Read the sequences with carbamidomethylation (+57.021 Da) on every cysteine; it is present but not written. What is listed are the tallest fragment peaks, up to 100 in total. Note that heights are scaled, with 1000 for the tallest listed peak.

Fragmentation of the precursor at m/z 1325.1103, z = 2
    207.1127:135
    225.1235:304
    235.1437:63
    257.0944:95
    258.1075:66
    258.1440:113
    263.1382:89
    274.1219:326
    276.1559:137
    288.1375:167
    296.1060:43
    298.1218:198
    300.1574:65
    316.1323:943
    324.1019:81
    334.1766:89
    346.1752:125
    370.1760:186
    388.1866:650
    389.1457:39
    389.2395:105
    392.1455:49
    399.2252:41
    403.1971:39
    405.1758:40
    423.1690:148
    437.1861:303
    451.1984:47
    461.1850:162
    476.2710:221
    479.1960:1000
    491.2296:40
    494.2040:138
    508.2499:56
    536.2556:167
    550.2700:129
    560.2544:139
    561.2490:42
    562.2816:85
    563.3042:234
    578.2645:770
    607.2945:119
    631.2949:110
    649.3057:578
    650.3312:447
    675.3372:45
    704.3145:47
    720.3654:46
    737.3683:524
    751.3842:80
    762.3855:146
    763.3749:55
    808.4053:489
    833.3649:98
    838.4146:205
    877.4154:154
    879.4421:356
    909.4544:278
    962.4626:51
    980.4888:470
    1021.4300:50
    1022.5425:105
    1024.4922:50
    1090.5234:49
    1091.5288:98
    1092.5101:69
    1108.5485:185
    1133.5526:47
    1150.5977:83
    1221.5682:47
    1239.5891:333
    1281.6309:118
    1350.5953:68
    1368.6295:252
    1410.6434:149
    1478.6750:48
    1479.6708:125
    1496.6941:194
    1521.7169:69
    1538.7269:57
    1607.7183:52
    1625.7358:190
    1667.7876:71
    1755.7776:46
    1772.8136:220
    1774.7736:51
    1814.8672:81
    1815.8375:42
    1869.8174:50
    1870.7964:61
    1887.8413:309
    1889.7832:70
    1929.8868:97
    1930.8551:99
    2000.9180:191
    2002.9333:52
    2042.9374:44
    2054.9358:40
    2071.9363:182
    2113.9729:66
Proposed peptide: [Acetyl]-LCYVALDFEQEMQTAASSSSLEK
Chance of being right: 0.85
Not ruled out: something unlisted (0.15)
Formula: C113H177N27O42S2; Precursor error: +2.8 ppm; Share of listed intensity explained: 68%; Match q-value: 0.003; Observed mass: 2648.206 Da; Residues whose order the peaks leave open: L1-C2, E22-K23
Explained peaks:
mz,ion
235.1437,internal YV-CO
258.1075,internal EQ
258.1440,y_2-H2O
263.1382,internal YV
276.1559,y_2
288.1375,a_2
296.1060,internal CY-CO
298.1218,b_2-H2O
300.1574,internal ALD
316.1323,b_2
324.1019,internal CY
334.1766,internal YVA
389.2395,y_3
392.1455,internal DFE
399.2252,internal VALD
405.1758,internal FEQ
423.1690,internal CYV
451.1984,a_3
461.1850,b_3-H2O
476.2710,y_4
479.1960,b_3
494.2040,internal CYVA
550.2700,a_4
560.2544,b_4-H2O
563.3042,y_5
578.2645,b_4
631.2949,b_5-H2O
649.3057,b_5
650.3312,y_6
737.3683,y_7
762.3855,b_6
808.4053,y_8
877.4154,b_7
879.4421,y_9
980.4888,y_10
1091.5288,y_11-NH3
1108.5485,y_11
1221.5682,y_12-H2O
1239.5891,y_12
1368.6295,y_13
1478.6750,y_14-H2O
1479.6708,y_14-NH3
1496.6941,y_14
1607.7183,y_15-H2O
1625.7358,y_15
1755.7776,y_16-NH3
1772.8136,y_16
1869.8174,y_17-H2O
1870.7964,y_17-NH3
1887.8413,y_17
2000.9180,y_18
2054.9358,y_19-NH3
2071.9363,y_19

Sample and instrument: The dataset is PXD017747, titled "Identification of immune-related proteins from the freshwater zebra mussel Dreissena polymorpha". The sample material stems from Dreissena polymorpha. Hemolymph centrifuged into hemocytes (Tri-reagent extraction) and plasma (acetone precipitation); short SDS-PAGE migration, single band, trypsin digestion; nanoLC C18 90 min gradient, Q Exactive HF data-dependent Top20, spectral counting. Peptides were produced with trypsin as the protease. The spectra were recorded on Q Exactive HF.